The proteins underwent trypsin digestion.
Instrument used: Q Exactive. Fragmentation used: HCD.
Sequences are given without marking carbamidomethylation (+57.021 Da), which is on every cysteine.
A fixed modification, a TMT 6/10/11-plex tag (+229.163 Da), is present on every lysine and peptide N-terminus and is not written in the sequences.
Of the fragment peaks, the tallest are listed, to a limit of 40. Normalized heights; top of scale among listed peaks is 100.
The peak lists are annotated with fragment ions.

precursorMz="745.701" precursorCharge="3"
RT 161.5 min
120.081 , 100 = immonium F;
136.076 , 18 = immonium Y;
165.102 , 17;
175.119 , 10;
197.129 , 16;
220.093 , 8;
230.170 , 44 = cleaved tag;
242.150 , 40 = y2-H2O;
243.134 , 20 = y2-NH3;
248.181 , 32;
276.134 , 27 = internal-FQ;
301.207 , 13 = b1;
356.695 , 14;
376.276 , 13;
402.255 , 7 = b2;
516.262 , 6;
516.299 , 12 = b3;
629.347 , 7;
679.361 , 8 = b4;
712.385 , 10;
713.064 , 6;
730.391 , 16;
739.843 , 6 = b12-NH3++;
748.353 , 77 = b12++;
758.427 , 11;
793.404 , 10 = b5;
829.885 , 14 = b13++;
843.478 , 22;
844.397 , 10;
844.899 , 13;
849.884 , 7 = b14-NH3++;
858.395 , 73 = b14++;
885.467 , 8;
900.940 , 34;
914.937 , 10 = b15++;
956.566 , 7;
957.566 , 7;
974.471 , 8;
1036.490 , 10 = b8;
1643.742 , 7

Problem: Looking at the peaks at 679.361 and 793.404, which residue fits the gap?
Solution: It works out to 114.043, which fits asparagine (N) (residue mass 114.043).

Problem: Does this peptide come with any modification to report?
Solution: No modifications to list.

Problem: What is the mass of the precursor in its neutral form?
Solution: M = (m/z − 1.00728) × 3 = 2234.081 Da.

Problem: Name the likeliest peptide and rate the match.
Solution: ATNYNAGDRSTDYGIFQI - confident, 99%

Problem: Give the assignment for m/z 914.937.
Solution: m/z 914.937, ion b15++, the first 15 residues (ATNYNAGDRSTDYGI), charge 2+.

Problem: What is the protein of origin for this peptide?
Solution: Lysozyme C (LYZ, P61626), residues 60 to 77.

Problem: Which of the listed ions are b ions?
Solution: b1, b2, b3, b4, b5, b8, b12, b13, b14 and b15.

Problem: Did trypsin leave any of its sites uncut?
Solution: 1 skipped, after R9.